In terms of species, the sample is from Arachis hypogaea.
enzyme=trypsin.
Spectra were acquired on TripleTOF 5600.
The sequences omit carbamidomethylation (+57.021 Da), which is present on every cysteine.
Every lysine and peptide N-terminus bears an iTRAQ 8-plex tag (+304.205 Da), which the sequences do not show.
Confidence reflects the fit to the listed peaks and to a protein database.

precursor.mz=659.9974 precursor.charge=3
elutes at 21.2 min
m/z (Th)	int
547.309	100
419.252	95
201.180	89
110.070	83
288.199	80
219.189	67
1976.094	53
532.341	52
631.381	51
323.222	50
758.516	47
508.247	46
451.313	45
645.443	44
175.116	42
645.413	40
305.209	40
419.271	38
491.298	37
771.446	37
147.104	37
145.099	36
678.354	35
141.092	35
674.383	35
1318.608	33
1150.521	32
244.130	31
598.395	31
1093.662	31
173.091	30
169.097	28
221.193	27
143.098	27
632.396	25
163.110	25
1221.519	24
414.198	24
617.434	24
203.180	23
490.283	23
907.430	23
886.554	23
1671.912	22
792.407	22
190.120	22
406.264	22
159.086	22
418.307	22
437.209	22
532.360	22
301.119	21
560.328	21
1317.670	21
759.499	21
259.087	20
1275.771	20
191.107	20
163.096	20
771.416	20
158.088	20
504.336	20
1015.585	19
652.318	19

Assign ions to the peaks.
547.309 = b3; 419.252 = b1; 508.247 = y4; 175.116 = y1; 305.209 = tag ion; 678.354 = y6; 1318.608 = y12; 1221.519 = y11; 490.283 = b2; 907.430 = y8; 158.088 = y1-17

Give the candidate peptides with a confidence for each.
NAGLPANEDNAVAMMR
Confidence: 99%

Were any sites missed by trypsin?
Missed cleavages: none.

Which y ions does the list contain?
y1, y4, y6, y8, y11 and y12.